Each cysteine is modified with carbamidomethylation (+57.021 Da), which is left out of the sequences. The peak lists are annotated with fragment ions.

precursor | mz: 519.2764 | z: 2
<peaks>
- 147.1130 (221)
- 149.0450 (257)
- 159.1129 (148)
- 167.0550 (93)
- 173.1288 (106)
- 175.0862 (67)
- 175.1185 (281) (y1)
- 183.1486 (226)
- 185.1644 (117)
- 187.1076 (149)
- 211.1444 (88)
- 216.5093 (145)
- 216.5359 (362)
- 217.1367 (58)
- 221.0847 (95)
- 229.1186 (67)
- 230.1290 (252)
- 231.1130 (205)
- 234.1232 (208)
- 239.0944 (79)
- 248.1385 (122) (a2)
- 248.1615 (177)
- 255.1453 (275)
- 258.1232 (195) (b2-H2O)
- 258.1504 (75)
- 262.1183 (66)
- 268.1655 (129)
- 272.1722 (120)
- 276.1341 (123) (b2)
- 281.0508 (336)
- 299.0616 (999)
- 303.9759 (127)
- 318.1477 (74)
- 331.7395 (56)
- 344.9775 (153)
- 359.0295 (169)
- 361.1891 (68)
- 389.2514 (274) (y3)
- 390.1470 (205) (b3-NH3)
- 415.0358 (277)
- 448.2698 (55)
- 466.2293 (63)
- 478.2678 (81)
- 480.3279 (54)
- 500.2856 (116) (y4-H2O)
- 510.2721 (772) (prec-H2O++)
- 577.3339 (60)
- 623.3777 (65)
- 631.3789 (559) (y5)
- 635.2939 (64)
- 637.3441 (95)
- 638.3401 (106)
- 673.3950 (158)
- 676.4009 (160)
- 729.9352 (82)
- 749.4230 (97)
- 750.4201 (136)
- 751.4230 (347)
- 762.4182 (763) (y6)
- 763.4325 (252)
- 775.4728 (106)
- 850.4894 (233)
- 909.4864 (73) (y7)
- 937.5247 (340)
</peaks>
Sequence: QFMLETLR
Reliability: confident
Elemental formula: C46H76N12O13S
Calculated mass: 1036.5376 Da
Error: +0.7 ppm
Share of listed intensity explained: 29%
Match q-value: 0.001
Taxon: Bos taurus
Neutral mass: 1036.538 Da
Residues whose order the peaks leave open: L4-E5, T6-L7

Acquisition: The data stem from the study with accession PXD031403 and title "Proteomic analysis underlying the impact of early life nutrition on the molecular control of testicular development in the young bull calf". Sample from Bos taurus. Recorded for this sample: material: testes parenchyma. The peptides result from digestion with trypsin. Data were collected with HCD fragmentation on Q Exactive.